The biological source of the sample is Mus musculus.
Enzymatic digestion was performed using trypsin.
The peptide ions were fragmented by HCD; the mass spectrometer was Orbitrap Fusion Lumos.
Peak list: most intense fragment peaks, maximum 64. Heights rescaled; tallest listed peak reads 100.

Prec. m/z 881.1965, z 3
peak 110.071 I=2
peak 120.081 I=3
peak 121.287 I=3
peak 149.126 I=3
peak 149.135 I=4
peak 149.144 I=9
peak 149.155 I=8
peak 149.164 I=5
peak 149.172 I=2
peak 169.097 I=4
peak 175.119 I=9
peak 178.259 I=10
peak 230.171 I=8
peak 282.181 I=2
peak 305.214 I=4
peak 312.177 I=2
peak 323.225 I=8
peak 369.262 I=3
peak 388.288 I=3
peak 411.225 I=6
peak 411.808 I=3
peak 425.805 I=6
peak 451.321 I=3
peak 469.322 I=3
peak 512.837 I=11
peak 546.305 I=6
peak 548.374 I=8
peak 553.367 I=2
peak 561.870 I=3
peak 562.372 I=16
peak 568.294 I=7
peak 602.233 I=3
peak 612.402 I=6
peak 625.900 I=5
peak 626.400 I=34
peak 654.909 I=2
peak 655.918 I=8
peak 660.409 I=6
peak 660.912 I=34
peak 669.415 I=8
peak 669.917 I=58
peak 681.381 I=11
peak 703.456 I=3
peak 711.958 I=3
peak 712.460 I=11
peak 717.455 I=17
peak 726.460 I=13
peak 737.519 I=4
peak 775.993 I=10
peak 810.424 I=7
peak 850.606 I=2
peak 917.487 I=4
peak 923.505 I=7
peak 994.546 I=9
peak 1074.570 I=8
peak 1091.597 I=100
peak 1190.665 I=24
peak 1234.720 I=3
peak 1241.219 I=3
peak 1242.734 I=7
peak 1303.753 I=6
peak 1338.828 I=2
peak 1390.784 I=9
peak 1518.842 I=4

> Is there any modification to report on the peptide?
Modified: yes (a TMTpro tag on the N-terminus and a TMTpro tag on K1).

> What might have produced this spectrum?
(tmtpro)-K(tmtpro)ISSVQSIVPALEIANAHR
Estimated probability: 0.99

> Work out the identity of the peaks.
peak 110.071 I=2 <immonium H>
peak 120.081 I=3 <unassigned>
peak 121.287 I=3 <unassigned>
peak 149.126 I=3 <unassigned>
peak 149.135 I=4 <unassigned>
peak 149.144 I=9 <unassigned>
peak 149.155 I=8 <unassigned>
peak 149.164 I=5 <unassigned>
peak 149.172 I=2 <unassigned>
peak 169.097 I=4 <internal-PA>
peak 175.119 I=9 <y1>
peak 178.259 I=10 <unassigned>
peak 230.171 I=8 <unassigned>
peak 282.181 I=2 <internal-PAL>
peak 305.214 I=4 <whole tag>
peak 312.177 I=2 <y2>
peak 323.225 I=8 <unassigned>
peak 369.262 I=3 <b1^2+>
peak 388.288 I=3 <unassigned>
peak 411.225 I=6 <internal-PALE>
peak 411.808 I=3 <unassigned>
peak 425.805 I=6 <b2^2+>
peak 451.321 I=3 <unassigned>
peak 469.322 I=3 <b3^2+>
peak 512.837 I=11 <b4^2+>
peak 546.305 I=6 <y10^2+>
peak 548.374 I=8 <unassigned>
peak 553.367 I=2 <b5-H2O^2+>
peak 561.870 I=3 <unassigned>
peak 562.372 I=16 <b5^2+>
peak 568.294 I=7 <y5>
peak 602.233 I=3 <unassigned>
peak 612.402 I=6 <unassigned>
peak 625.900 I=5 <unassigned>
peak 626.400 I=34 <b6^2+>
peak 654.909 I=2 <unassigned>
peak 655.918 I=8 <unassigned>
peak 660.409 I=6 <unassigned>
peak 660.912 I=34 <b7-H2O^2+>
peak 669.415 I=8 <unassigned>
peak 669.917 I=58 <b7^2+>
peak 681.381 I=11 <y6>
peak 703.456 I=3 <unassigned>
peak 711.958 I=3 <unassigned>
peak 712.460 I=11 <unassigned>
peak 717.455 I=17 <b8-H2O^2+>
peak 726.460 I=13 <b8^2+>
peak 737.519 I=4 <b1>
peak 775.993 I=10 <b9^2+>
peak 810.424 I=7 <y7>
peak 850.606 I=2 <b2>
peak 917.487 I=4 <unassigned>
peak 923.505 I=7 <y8>
peak 994.546 I=9 <y9>
peak 1074.570 I=8 <y10-NH3>
peak 1091.597 I=100 <y10>
peak 1190.665 I=24 <y11>
peak 1234.720 I=3 <unassigned>
peak 1241.219 I=3 <unassigned>
peak 1242.734 I=7 <unassigned>
peak 1303.753 I=6 <y12>
peak 1338.828 I=2 <b7>
peak 1390.784 I=9 <y13>
peak 1518.842 I=4 <y14>